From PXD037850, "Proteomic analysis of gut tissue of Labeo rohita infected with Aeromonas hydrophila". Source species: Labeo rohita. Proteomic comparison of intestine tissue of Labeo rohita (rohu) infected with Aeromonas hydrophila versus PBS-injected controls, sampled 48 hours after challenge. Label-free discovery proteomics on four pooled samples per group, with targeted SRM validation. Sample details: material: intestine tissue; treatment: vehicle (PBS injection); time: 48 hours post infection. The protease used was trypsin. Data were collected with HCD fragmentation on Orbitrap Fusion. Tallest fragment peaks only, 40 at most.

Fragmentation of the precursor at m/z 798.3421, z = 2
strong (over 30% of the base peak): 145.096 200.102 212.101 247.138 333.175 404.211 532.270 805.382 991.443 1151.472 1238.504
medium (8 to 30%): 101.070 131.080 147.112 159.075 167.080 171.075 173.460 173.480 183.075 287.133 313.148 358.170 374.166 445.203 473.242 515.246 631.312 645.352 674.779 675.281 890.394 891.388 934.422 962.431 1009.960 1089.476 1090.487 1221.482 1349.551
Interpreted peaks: y1 +K = 147.112; y3 +GE = 333.175; y4 +A = 404.211; y5 +Q = 532.270; y6 +I = 645.352; y7 +C[Carbamidomethyl] = 805.382; y8 +E = 934.422; y9 +G = 991.443; y10 +C[Carbamidomethyl] = 1151.472; y11 +S = 1238.504; b2 +AS = 159.075; b4 +AQ = 358.170; b5 +S = 445.203; y5-NH3 = 515.246; y11-NH3 = 1221.482; y12-H2O²⁺ = 674.779; b3-H2O = 212.101; a2 = 131.080; internal AQ = 200.102; internal SAQ = 287.133; internal SAQS = 374.166; imm Q = 101.070; y12-H2O²⁺+i = 675.281
Assignment: ASAQSC[Carbamidomethyl]GEC[Carbamidomethyl]IQAGEK
Est. probability: 99%
Alternative assignments: none
Modified residues: carbamidomethylation on C6 and carbamidomethylation on C9; Theoretical neutral mass: 1594.6716 Da; Error: -1.2 ppm; Explained intensity: 73%; Bonds covered: 11 of 14; Measured neutral mass: 1594.670 Da; Residues whose order the peaks leave open: A1-S2, A3-Q4, G13-E14